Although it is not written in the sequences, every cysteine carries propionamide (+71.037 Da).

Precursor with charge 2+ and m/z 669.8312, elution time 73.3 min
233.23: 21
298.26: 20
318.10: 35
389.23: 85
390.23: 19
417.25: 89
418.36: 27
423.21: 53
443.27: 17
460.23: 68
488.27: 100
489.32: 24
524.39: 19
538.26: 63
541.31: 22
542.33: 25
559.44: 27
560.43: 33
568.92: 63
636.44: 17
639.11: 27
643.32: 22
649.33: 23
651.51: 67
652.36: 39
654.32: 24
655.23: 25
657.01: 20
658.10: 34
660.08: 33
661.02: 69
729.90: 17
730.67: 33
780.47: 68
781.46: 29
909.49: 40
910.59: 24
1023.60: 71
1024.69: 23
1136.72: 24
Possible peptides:
#1 TTINEIEDTFR	confident
Modified residues: none; Calculated mass: 1337.6463 Da; Intensity explained: 43%; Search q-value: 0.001; Order taken from the database: I6-E7, T9-R11
Peak labels: {"y3": 423.21, "y4": 538.26, "y6": 780.47, "y7": 909.49, "y8": 1023.60, "y9": 1136.72, "y9++": 568.92, "b5": 559.44, "y5-H2O": 649.33, "b3-H2O": 298.26, "b5-H2O": 541.31, "b5-NH3": 542.33, "b6-H2O": 654.32, "prec-H2O++": 661.02, "y6 13C": 781.46, "y7 13C": 910.59, "y8 13C": 1024.69}

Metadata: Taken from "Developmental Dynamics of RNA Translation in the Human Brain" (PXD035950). The sample was obtained from Homo sapiens. Sample details: material: neurons. Protease used: trypsin. Instrument = LTQ Orbitrap Velos; fragmentation = CID. Fragment tolerance: 0.5 m/z.